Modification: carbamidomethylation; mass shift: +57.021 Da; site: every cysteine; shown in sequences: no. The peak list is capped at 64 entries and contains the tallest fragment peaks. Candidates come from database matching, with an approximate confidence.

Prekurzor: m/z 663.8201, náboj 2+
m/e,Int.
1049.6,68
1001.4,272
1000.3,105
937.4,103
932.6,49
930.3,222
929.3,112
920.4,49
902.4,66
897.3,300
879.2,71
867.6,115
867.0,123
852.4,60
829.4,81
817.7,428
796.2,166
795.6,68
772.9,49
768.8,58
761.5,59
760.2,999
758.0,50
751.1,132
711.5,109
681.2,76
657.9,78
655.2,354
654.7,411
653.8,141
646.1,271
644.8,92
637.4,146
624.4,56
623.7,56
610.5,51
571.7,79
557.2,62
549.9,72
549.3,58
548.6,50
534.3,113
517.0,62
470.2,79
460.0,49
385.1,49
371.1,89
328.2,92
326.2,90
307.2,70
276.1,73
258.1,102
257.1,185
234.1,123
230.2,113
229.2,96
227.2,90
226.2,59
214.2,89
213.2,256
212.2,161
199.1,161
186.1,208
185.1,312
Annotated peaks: y2 +SK at 234.1, y3 +H at 371.1, y4 +Y at 534.3, y5 +F at 681.2, y6 +D at 796.2, y7 +T at 897.3, y9++ +SL at 549.3, b2 +QT at 230.2, b6 at 646.1, b2-H2O at 212.2, b2-NH3 at 213.2, p-H2O++ at 654.7
Sequence: QTSLTDFYHSK
Posterior probability: 0.99
Precursor mass error: +0.4 ppm; Cleavages seen: 7 of 10; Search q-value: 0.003; Order taken from the database: Q1-T2, S3-L4, S10-K11

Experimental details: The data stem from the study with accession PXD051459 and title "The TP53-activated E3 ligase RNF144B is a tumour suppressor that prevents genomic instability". Source organism: Mus musculus. Recorded for this sample: material: oncogene-expressing (E1A, HRas G12V) mouse embryonic fibroblasts; genotype: control shRNA (Renilla); medium: DMEM with 10% FBS. The peptides result from digestion with trypsin. Instrument: Orbitrap Eclipse; fragmentation: HCD. Fragment masses are of low resolution, good to about 0.5 m/z.